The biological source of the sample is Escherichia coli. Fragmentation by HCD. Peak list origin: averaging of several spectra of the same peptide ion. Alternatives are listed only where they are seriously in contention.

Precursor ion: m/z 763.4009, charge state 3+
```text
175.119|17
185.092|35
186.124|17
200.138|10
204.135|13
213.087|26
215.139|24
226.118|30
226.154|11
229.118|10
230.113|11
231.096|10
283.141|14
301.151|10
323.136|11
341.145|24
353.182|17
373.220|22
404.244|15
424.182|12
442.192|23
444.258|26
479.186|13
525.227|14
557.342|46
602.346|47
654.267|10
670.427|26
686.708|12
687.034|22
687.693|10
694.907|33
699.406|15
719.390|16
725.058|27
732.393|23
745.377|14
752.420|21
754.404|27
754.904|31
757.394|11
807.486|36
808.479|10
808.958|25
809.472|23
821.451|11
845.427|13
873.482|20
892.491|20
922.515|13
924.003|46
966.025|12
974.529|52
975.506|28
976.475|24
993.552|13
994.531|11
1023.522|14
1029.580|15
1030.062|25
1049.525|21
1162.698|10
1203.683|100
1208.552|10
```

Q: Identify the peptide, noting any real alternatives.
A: DPQTTELDGKPLADHLLAPTR (prob. 0.99)

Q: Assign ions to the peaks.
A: 175.119 (y1), 185.092 (a2), 186.124 (internal-GK), 213.087 (b2), 226.118 (internal-PQ), 226.154 (internal-KP), 229.118 (internal-LD), 230.113 (internal-QT), 231.096 (internal-TE), 301.151 (internal-DGK), 323.136 (b3-H2O), 341.145 (b3), 373.220 (y3), 404.244 (y7^2+), 424.182 (b4-H2O), 442.192 (b4), 444.258 (y4), 525.227 (b5-H2O), 557.342 (y5), 602.346 (y11^2+), 654.267 (b6-H2O), 670.427 (y6), 694.907 (y13^2+), 725.058 (y20^3+), 752.420 (y14^2+), 757.394 (prec-H2O^3+), 807.486 (y7), 808.479 (y7 isotope), 808.958 (y15^2+), 809.472 (y15^2+ isotope), 873.482 (y16^2+), 922.515 (y8), 924.003 (y17^2+), 966.025 (y18-NH3^2+), 974.529 (y18^2+), 993.552 (y9), 1203.683 (y11)